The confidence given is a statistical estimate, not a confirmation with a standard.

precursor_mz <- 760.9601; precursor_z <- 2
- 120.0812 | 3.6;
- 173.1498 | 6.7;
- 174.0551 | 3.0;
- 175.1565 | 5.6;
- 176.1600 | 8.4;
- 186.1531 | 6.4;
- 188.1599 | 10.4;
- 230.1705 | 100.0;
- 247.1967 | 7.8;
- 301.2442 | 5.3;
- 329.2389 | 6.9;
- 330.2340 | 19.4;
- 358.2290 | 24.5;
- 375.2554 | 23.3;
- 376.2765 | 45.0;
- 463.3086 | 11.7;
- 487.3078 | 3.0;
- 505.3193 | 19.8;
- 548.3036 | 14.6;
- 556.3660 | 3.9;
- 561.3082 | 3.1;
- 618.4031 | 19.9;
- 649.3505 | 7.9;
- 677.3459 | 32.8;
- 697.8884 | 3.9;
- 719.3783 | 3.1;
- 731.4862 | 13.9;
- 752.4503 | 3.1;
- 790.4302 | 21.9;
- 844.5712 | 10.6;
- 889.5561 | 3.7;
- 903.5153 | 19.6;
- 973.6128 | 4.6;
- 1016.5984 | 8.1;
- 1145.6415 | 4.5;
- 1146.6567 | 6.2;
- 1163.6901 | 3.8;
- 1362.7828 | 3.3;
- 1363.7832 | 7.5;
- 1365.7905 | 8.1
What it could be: {"[TMT6plex]-QW[Trp->Kynurenin]ELLLEK[TMT6plex]": 0.90}
Formula: C65[13C]8H119N13[15N]2O19
Precursor mass error: +2.7 ppm
Intensity explained: 74%
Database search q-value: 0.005
Taxon: Mus musculus
Measured neutral mass: 1519.906 Da
Residues the ladder does not order: none
Fragment matches:
230.1705	cleaved tag
330.2340	a1
358.2290	b1
376.2765	y1
487.3078	y6^2
505.3193	y2
548.3036	b2
618.4031	y3
649.3505	a3
677.3459	b3
731.4862	y4
752.4503	parent-17^2
790.4302	b4
844.5712	y5
903.5153	b5
973.6128	y6
1016.5984	b6
1145.6415	b7
1146.6567	y7-17
1163.6901	y7

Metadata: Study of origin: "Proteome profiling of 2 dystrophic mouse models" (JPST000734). Sample organism: Mus musculus. The sample: strain: C57BL/6 background; material: tibialis anterior muscle; health: mixed: healthy and Duchenne muscular dystrophy models; time: 80 weeks of age; multiplexed genotypes: wild type, mdx, mdx52 (3 mice each); fraction: IEF fraction 57. enzyme=trypsin. The fragmentation method was HCD, and the measurements were made on Q Exactive.